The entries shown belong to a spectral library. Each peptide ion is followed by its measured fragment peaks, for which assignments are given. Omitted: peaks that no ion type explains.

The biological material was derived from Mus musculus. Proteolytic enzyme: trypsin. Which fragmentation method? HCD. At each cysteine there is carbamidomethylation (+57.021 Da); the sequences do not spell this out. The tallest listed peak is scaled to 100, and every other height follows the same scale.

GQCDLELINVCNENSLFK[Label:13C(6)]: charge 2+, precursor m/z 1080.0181
120.081 ... 8 (imm F)
133.043 ... 17 (imm C(cam))
153.133 ... 15 (y1)
169.061 ... 15 (b2-NH3)
186.087 ... 35 (b2)
229.120 ... 7 (int(DL))
243.134 ... 17 (int(LE))
276.065 ... 44 (int(CD))
300.201 ... 25 (y2)
346.117 ... 19 (b3)
356.218 ... 12 (int(LEL))
358.161 ... 9 (int(DLE))
389.149 ... 34 (int(CDL))
404.124 ... 9 (int(QCD))
413.287 ... 9 (y3)
444.117 ... 18 (b4-NH3)
461.143 ... 18 (b4)
471.245 ... 11 (int(DLEL))
500.319 ... 19 (y4)
518.194 ... 27 (int(CDLE))
546.235 ... 12 (a5)
556.218 ... 8 (b5-H2O)
557.203 ... 9 (b5-NH3)
574.230 ... 26 (b5)
614.362 ... 20 (y5)
685.261 ... 13 (b6-H2O)
703.271 ... 21 (b6)
743.401 ... 12 (y6)
798.348 ... 9 (b7-H2O)
816.355 ... 25 (b7)
857.449 ... 17 (y7)
1017.476 ... 62 (y8)
1116.543 ... 30 (y9)
1230.587 ... 100 (y10)
1343.673 ... 57 (y11)
1456.752 ... 30 (y12)
1585.789 ... 16 (y13)
Probability correct: 99%

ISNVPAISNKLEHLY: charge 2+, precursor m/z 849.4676
110.072 ... 8 (imm H)
136.076 ... 4 (imm Y)
141.102 ... 6 (int(PA-CO))
169.097 ... 24 (int(PA))
173.128 ... 9 (a2)
183.113 ... 4 (b2-H2O)
185.129 ... 5 (int(AI))
186.124 ... 36 (int(NV-CO))
201.123 ... 11 (b2)
202.082 ... 17 (int(SN))
214.119 ... 7 (int(NV))
251.150 ... 8 (int(HL))
282.181 ... 7 (int(PAI))
295.165 ... 6 (y2)
297.155 ... 46 (b3-H2O)
301.150 ... 16 (int(SNV))
315.166 ... 100 (b3)
369.213 ... 15 (int(PAIS))
380.193 ... 5 (int(LEH))
386.240 ... 57 (a4)
396.225 ... 3 (b4-H2O)
414.235 ... 25 (b4)
432.224 ... 12 (y3)
483.257 ... 3 (int(PAISN))
561.263 ... 5 (y4)
611.351 ... 10 (int(PAISNK))
642.851 ... 39 (y11²⁺)
674.350 ... 5 (y5)
692.386 ... 3 (y12²⁺)
702.384 ... 4 (b13²⁺)
802.445 ... 4 (y6)
916.488 ... 5 (y7)
1003.520 ... 18 (y8)
1006.566 ... 4 (b10-H2O)
1116.603 ... 6 (y9)
1187.640 ... 7 (y10)
1284.695 ... 93 (y11)
Probability correct: 99%